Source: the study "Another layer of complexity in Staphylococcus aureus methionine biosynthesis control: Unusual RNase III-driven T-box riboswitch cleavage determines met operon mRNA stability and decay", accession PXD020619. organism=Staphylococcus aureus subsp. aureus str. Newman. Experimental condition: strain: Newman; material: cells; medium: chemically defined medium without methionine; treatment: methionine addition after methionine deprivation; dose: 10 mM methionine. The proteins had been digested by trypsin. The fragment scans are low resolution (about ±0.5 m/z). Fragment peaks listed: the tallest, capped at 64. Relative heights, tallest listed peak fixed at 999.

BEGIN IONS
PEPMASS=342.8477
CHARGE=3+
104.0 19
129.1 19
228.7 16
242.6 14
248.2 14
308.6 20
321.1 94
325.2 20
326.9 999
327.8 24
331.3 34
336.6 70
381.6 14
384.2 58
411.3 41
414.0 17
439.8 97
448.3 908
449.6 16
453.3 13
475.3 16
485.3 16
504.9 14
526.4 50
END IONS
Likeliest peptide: MKIQDYTK
How sure: very strong
Other candidates: none
PTMs: none
Molecular formula: C45H75N11O14S
Theoretical neutral mass: 1025.5216 Da
Error: -0.3 ppm
From protein: Probable DNA-directed RNA polymerase subunit delta (rpoE, A6QIX2)
Organism: Staphylococcus aureus
Precursor neutral mass: 1025.521 Da
Order taken from the database: I3-Q4, Y6-K8
Fragment assignments: 308.6 -> b_5^2+; 384.2 -> y_6^2+; 411.3 -> y_3; 448.3 -> y_7^2+; 526.4 -> y_4